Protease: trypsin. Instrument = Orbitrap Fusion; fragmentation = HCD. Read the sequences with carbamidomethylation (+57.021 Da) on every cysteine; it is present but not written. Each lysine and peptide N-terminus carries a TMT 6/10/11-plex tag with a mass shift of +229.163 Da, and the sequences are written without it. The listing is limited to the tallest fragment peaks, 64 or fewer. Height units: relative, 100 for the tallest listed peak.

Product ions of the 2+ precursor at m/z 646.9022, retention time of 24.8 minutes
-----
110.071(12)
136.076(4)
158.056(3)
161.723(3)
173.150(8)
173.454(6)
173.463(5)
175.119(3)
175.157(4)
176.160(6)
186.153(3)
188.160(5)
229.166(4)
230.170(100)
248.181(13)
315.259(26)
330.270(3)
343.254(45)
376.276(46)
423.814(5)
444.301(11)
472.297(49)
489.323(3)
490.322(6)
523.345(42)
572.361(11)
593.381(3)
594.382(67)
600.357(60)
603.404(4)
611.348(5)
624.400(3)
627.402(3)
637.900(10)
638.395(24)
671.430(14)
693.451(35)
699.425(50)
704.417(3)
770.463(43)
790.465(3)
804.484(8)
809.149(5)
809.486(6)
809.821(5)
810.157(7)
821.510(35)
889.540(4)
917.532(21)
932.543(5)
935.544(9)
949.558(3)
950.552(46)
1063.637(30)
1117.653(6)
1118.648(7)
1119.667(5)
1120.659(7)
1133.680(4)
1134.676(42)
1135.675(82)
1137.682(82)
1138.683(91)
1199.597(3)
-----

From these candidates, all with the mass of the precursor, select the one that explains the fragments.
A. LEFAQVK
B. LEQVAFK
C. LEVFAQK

LEQVAFK, listed as B.

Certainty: firm
Labelled peaks:
376.276,y1
523.345,y2
594.382,y3
693.451,y4
821.510,y5
950.552,y6
343.254,b1
472.297,b2
600.357,b3
699.425,b4
770.463,b5
917.532,b6
804.484,y5-17
932.543,y6-18
315.259,a1
444.301,a2
572.361,a3
671.430,a4
889.540,a6
637.900,p-18^2
638.395,p-17^2
230.170,cleaved tag